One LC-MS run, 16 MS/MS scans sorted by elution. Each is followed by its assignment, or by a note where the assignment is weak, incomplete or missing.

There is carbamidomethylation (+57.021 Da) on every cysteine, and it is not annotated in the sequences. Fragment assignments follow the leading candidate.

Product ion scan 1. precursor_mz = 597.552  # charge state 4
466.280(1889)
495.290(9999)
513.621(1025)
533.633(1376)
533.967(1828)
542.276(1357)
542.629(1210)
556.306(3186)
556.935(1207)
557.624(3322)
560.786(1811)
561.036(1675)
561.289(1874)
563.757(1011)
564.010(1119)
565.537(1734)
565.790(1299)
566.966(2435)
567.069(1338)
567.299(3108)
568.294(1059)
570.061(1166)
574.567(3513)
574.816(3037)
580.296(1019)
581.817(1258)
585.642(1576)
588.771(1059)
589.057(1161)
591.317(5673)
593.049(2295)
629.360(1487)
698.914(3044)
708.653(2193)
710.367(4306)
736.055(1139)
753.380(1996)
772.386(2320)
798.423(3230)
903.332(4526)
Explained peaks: 698.914 y(11)++, 466.280 y(11)+++, 495.290 y(12)+++ +S, 533.633 y(13)+++ +D, 710.367 y(18)+++, 753.380 y(19)+++ +E, 772.386 y(20)+++ +G, 903.332 b(9), 593.049 p-NH3++++, 533.967 y(13)+++ isotope
Proposed peptide: AGEGDDKDDSPEVREEKRKLL as its M+1 isotope, probability 0.85
PTMs: none | Precursor neutral mass: 2386.179 Da (M+1 peak)

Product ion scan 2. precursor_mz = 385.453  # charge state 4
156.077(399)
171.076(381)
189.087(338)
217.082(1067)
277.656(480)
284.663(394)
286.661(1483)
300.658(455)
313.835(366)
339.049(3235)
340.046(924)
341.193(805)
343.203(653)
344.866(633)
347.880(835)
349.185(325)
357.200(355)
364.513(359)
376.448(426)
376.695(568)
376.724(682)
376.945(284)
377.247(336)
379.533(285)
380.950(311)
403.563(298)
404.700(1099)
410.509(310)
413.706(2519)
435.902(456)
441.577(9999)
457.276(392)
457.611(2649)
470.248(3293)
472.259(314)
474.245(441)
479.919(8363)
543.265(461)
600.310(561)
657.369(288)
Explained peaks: 156.077 y(1) +H, 341.193 y(3) +GK, 284.663 y(5)++ +NL, 349.185 y(6)++ +E, 413.706 y(7)++ +E, 470.248 y(8)++ +I, 313.835 y(8)+++, 403.563 y(10)+++ +RI, 441.577 y(11)+++ +N, 479.919 y(12)+++ +D, 217.082 b(2) +TD, 600.310 b(5) +NRI, 300.658 b(5)++, 357.200 b(6)++ +I, 543.265 b(9)++ +EEN, 404.700 y(7)-H2O++, 189.087 a(2), 380.950 p-H2O++++
Proposed peptide: TDNRIIEENLGKH, probability 0.99
PTMs: none | Protein match: 60S ribosomal protein L7 (CHLRE_12g537800v5, A0A2K3D598) | Taxon: Chlamydomonas reinhardtii | Precursor neutral mass: 1537.783 Da

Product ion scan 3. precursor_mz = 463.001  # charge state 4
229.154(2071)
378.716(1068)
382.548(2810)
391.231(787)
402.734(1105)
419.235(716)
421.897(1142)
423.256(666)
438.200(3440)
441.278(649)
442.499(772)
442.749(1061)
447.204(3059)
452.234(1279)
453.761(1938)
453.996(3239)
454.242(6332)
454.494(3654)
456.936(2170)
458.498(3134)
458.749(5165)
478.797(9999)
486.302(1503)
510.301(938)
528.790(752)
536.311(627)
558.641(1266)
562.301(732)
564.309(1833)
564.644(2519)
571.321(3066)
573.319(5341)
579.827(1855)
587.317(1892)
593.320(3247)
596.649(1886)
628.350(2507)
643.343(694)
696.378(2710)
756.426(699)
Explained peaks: 478.797 y(8)++, 536.311 y(9)++ +D, 579.827 y(10)++ +S, 564.309 y(15)+++, 593.320 y(16)+++ +S, 447.204 b(9)++, 438.200 b(9)-H2O++, 458.498 p-H2O++++, 458.749 p-NH3++++, 564.644 y(15)+++ isotope
Proposed peptide: ASKVM(+15.99)GTSDVRLDVKLN, probability 0.90
PTMs: oxidation on M5 | Precursor neutral mass: 1847.975 Da

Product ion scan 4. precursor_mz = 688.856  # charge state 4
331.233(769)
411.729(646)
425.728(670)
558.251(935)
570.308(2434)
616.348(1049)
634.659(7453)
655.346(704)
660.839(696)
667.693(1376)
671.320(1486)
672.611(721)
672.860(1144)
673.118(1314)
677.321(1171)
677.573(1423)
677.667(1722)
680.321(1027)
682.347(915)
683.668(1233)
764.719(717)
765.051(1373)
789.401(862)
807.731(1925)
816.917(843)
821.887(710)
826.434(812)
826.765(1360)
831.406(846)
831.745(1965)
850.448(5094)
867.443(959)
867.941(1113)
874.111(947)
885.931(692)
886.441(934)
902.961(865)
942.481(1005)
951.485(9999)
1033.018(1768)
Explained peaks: 331.233 y(3) +AKL, 789.401 y(7), 816.917 y(14)++, 867.443 y(15)++ +T, 902.961 y(16)++ +A, 951.485 y(17)++ +P, 634.659 y(17)+++, 1033.018 y(18)++ +Y, 616.348 b(5), 850.448 b(7) +AY, 425.728 b(7)++, 764.719 b(20)+++, 807.731 b(21)+++ +E, 831.406 b(22)+++ +A, 874.111 b(23)+++ +K, 942.481 y(17)-H2O++, 672.611 p-CH4SO++++, 672.860 p-CH4SO++++ isotope, 765.051 b(20)+++ isotope, 831.745 b(22)+++ isotope, 867.941 y(15)++ isotope
Proposed peptide: M(+15.99)KLNIAYPATGCQKKLEVDDEAKL as its M+1 isotope, probability 0.90
PTMs: oxidation on M1 | Protein match: 40S ribosomal protein S6 (CHLRE_09g400650v5, A8J1G8) | Taxon: Chlamydomonas reinhardtii | Precursor neutral mass: 2751.395 Da (M+1 peak)

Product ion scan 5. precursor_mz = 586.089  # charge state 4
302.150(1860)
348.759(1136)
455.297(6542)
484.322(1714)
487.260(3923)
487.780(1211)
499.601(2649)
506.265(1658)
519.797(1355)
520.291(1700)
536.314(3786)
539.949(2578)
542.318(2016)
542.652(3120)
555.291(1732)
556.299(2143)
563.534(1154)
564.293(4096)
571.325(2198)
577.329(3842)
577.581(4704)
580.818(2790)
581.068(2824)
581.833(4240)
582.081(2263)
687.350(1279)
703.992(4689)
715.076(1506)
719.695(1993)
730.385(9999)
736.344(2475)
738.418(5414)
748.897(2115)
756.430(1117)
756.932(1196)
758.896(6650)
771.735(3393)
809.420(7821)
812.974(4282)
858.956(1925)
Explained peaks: 730.385 y(13)++, 487.260 y(13)+++, 758.896 y(14)++ +G, 506.265 y(14)+++, 809.420 y(15)++ +T, 539.949 y(15)+++, 858.956 y(16)++ +V, 738.418 y(21)+++, 581.833 p-NH3++++, 582.081 p-NH3++++ isotope
Proposed peptide: KAAKILVTGPGQGRESAIREIF, probability 0.60
Precursor neutral mass: 2340.327 Da

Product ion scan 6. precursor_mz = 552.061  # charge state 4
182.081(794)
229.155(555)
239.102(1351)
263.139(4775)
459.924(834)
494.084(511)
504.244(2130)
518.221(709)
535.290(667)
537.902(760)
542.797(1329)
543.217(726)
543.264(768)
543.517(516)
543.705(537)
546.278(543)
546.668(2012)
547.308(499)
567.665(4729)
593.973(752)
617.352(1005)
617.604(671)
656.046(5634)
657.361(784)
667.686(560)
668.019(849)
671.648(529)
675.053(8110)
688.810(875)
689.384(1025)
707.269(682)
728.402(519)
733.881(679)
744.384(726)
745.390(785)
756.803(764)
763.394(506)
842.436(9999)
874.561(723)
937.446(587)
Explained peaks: 182.081 y(1) +Y, 239.102 y(2) +G, 504.244 y(5) +PPA, 689.384 b(12)++, 459.924 b(12)+++, 567.665 b(15)+++ +PLI, 656.046 b(18)+++ +PPA, 675.053 b(19)+++ +G, 547.308 p-H2O++++
Proposed peptide: RVSINEVSKHNIPLIPPAGY as its M+1 isotope, probability 0.60
Precursor neutral mass: 2204.215 Da (M+1 peak)

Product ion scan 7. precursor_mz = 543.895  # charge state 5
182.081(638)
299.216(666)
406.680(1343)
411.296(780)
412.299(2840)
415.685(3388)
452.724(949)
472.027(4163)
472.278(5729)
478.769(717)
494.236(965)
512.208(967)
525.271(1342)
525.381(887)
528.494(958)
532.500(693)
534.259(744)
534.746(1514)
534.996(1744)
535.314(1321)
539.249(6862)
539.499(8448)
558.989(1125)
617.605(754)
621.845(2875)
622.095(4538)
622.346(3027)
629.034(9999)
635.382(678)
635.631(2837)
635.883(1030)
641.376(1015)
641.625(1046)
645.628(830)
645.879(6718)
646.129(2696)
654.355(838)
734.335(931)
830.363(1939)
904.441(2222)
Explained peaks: -
Proposed peptide: unidentified
Precursor neutral mass: 2714.439 Da

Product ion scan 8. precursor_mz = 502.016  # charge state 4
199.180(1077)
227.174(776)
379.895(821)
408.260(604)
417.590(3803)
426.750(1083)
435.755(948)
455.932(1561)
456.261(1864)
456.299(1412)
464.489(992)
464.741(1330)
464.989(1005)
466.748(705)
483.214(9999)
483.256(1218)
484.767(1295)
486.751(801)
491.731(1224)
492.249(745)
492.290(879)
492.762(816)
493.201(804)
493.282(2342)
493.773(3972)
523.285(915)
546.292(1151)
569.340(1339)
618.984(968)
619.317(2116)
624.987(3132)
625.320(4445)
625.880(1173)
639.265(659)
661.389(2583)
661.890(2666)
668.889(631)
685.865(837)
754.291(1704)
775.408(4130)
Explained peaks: 639.265 y(6), 754.291 y(7) +D, 569.340 b(10)++, 379.895 b(10)+++, 625.880 b(11)++ +L, 417.590 b(11)+++, 455.932 b(12)+++ +D, 523.285 b(14)+++ +DS, 624.987 b(17)+++ +ASM(+15.99), 625.320 b(17)+++ isotope
Proposed peptide: KRTPKNLAEVLDDSASM(+15.99)L as its M+1 isotope, probability 0.75
Precursor neutral mass: 2004.035 Da (M+1 peak)

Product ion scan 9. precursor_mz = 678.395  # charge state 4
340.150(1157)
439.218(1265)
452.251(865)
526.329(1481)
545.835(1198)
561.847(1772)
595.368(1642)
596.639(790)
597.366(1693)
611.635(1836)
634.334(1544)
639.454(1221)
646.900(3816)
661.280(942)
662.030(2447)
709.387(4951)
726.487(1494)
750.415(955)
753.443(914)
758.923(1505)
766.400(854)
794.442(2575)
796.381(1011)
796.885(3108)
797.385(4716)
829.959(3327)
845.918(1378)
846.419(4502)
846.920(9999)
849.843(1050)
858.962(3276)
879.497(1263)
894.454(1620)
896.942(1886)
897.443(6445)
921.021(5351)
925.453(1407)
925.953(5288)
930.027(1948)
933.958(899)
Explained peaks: 452.251 y(4), 750.415 y(7) +GQL, 709.387 y(13)++, 758.923 y(14)++ +V, 794.442 y(15)++ +A, 829.959 y(16)++ +A, 879.497 y(17)++ +V, 662.030 y(19)+++ +PE, 639.454 b(6), 726.487 b(7) +S, 526.329 b(10)++ +PEV, 561.847 b(11)++ +A, 597.366 b(12)++ +A, 646.900 b(13)++ +V, 753.443 b(22)+++
Proposed peptide: AKKVLVSPEVAAVPLKDVDGQLASKF as its M+1 isotope, probability 0.90
PTMs: none | Precursor neutral mass: 2709.551 Da (M+1 peak)

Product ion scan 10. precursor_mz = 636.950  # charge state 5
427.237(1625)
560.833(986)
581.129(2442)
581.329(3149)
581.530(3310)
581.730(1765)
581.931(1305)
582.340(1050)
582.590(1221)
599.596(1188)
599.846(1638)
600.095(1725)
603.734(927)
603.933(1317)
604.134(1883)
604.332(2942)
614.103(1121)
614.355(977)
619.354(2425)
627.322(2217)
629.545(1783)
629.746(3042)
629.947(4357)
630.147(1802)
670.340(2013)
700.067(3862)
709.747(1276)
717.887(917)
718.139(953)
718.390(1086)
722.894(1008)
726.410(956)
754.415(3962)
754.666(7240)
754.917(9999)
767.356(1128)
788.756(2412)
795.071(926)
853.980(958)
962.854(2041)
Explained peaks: 767.356 y(7), 427.237 b(8)++, 962.854 b(28)+++
Proposed peptide: FGVKANHVPVIAQLRPGIVELSSGADTEKF as its M+1 isotope, probability 0.40
Precursor neutral mass: 3179.714 Da (M+1 peak)

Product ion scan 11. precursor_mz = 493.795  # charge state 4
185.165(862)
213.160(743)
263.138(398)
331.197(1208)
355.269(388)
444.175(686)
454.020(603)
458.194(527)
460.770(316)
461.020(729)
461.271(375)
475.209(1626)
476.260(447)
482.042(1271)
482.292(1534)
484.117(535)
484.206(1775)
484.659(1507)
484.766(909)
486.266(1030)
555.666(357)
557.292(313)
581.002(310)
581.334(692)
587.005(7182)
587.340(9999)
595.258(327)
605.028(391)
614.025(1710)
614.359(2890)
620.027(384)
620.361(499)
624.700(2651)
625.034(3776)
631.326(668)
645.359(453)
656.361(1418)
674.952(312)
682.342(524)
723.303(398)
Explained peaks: 581.334 y(10)++, 645.359 y(11)++ +Q, 587.005 y(15)+++, 624.700 y(16)+++ +L, 213.160 b(2) +VL, 614.025 b(16)+++, 461.271 b(8)-H2O++, 185.165 a(2), 355.269 internal KIL, 587.340 y(15)+++ isotope, 614.359 b(16)+++ isotope, 625.034 y(16)+++ isotope
Proposed peptide: VLDKILQEGDKIKVM(+15.99)IL as its M+1 isotope, probability 0.80
Precursor neutral mass: 1971.151 Da (M+1 peak)

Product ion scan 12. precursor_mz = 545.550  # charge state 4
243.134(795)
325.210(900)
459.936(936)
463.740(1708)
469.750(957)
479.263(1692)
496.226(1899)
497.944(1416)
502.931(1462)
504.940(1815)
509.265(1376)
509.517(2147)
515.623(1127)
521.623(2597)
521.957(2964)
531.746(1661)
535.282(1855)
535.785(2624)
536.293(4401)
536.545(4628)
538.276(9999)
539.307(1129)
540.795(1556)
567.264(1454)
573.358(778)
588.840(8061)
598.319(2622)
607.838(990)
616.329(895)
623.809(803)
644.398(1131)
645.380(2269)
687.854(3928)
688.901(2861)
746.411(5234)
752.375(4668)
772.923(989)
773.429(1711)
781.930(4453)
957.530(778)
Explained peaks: 325.210 y(5)++, 539.307 y(9)++, 588.840 y(10)++ +V, 645.380 y(11)++ +I, 688.901 y(12)++ +S, 746.411 y(13)++ +D, 497.944 y(13)+++, 781.930 y(14)++ +A, 521.623 y(14)+++, 616.329 b(6), 772.923 y(14)-H2O++, 598.319 b(6)-H2O, 540.795 p-H2O++++, 521.957 y(14)+++ isotope, 773.429 y(14)-H2O++ isotope
Proposed peptide: EKASTVADSIVDALEKRKAF as its M+1 isotope, probability 0.90
PTMs: none | Protein match: Small ribosomal subunit protein uS3c (rps3, Q08365) | Taxon: Chlamydomonas reinhardtii | Precursor neutral mass: 2178.171 Da (M+1 peak)

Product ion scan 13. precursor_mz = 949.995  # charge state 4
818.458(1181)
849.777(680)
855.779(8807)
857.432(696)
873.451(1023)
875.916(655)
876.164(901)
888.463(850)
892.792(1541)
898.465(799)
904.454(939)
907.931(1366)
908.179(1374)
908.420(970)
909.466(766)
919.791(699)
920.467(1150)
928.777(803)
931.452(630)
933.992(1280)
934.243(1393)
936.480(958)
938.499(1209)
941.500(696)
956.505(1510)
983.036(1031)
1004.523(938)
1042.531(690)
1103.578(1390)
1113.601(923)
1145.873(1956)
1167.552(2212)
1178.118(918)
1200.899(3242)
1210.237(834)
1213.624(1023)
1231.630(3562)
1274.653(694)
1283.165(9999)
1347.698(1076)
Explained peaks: 818.458 y(15)++, 983.036 y(18)++ +DTI, 1283.165 y(23)++, 855.779 y(23)+++, 898.465 y(24)+++ +Q, 1042.531 y(28)+++, 857.432 b(8), 956.505 b(9) +V, 1103.578 b(10) +F, 1231.630 b(11) +Q, 1274.653 y(23)-NH3++, 938.499 b(9)-H2O, 1213.624 b(11)-H2O, 907.931 b(16)-NH3++
Proposed peptide: EKQVSVDAVFQPNEM(+15.99)IDTIAITKGHGVQGVVQRW as its M+1 isotope, probability 0.60
Precursor neutral mass: 3795.951 Da (M+1 peak)

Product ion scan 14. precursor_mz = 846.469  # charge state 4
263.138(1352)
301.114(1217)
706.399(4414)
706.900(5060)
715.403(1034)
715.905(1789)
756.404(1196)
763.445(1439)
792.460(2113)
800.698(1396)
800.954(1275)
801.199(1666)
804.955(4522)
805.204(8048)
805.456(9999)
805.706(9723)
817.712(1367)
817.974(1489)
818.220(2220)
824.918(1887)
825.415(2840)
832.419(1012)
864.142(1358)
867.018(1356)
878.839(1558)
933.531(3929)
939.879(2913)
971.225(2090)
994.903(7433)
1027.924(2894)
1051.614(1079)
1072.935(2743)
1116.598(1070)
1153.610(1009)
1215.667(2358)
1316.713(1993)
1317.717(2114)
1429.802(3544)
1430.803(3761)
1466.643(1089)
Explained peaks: 792.460 y(8), 817.712 y(31)++++, 301.114 b(3) +DNA, 825.415 b(16)++, 1116.598 b(21)-NH3++
Proposed peptide: DNAVALPARADAEELLKEN(+0.98)VKITKALKGSAVF, probability 0.45 or DN(+0.98)AVALPARADAEELLKENVKITKALKGSAVF, probability 0.10 or DNAVALPARADAEELLKENVKITKALKGSAVF as its M+1 isotope, probability 0.05
Precursor neutral mass: 3381.847 Da

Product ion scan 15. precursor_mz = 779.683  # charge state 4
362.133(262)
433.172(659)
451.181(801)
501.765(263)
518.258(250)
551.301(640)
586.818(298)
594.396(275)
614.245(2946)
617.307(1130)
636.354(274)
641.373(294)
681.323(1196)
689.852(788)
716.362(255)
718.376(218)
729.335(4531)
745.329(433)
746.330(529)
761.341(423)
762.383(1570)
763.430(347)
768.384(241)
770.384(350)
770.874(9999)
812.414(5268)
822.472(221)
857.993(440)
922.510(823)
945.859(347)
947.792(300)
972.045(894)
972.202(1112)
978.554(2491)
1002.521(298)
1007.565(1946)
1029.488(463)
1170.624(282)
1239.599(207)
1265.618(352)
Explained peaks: 822.472 y(14)++, 857.993 y(15)++ +A, 922.510 y(16)++ +E, 972.045 y(17)++ +V, 1007.565 y(18)++ +A, 972.202 y(26)+++, 1002.521 b(9), 501.765 b(9)++, 551.301 b(10)++ +V, 586.818 b(11)++ +A, 636.354 b(12)++ +V, 1170.624 b(21)++, 978.554 b(27)+++, 716.362 internal PYLENV
Proposed peptide: TVGKPYLENVAVEAEVIEELRGPKVIVY as its M+1 isotope, probability 0.90
PTMs: none | Protein match: Uncharacterized protein (CHLRE_06g299000v5, A8IP00) | Taxon: Chlamydomonas reinhardtii | Precursor neutral mass: 3114.703 Da (M+1 peak)

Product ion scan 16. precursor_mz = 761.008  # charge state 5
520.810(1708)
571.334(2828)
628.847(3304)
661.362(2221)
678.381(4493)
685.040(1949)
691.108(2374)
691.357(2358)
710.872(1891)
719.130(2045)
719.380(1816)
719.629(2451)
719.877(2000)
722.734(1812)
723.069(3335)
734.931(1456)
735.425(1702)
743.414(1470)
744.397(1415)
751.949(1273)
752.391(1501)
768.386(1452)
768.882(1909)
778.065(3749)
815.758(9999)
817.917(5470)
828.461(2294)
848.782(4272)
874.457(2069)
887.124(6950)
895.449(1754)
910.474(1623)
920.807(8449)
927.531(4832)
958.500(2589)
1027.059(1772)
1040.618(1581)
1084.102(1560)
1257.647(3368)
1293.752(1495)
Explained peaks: 710.872 y(11)++, 768.386 y(12)++ +D, 817.917 y(13)++ +V, 874.457 y(14)++ +L, 778.065 y(19)+++, 815.758 y(20)+++ +I, 848.782 y(21)+++ +V, 887.124 y(22)+++ +D, 920.807 y(23)+++ +T, 958.500 y(24)+++ +I, 828.461 b(8), 927.531 b(9) +V, 1040.618 b(10) +I, 520.810 b(10)++, 571.334 b(11)++ +T, 628.847 b(12)++ +D, 678.381 b(13)++ +V, 734.931 b(14)++ +I, 661.362 b(18)+++, 1027.059 b(19)++ +A, 685.040 b(19)+++, 722.734 b(20)+++ +L, 723.069 b(20)+++ isotope, 768.882 y(12)++ isotope
Proposed peptide: GPEFGKLVVITDVIDQNRALVDFPEQERRVVNF as its M+1 isotope, probability 0.90
PTMs: none | Protein match: Large ribosomal subunit protein eL14 domain-containing protein (CHLRE_17g701200v5, A8IQE3) | Taxon: Chlamydomonas reinhardtii | Precursor neutral mass: 3800.004 Da (M+1 peak)

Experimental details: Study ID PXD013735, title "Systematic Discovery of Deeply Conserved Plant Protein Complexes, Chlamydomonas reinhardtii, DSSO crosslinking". Organism of origin: Chlamydomonas reinhardtii. Co-fractionation and crosslinking mass spectrometry to discover conserved protein complexes in Chlamydomonas reinhardtii. A native cell extract was separated by size exclusion chromatography. Each fraction was crosslinked with DSSO and digested with trypsin or chymotrypsin, and each digest was run twice. Sample conditions: run type: fraction series; strain: UTEX 90; material: whole-cell native extract; treatment: DSSO crosslinking (0.5 mM, 1 hour); extract: size exclusion chromatography fraction of native extract; fraction: SEC fraction 6. Digested with chymotrypsin. Spectra were recorded on Orbitrap Fusion Lumos using CID fragmentation.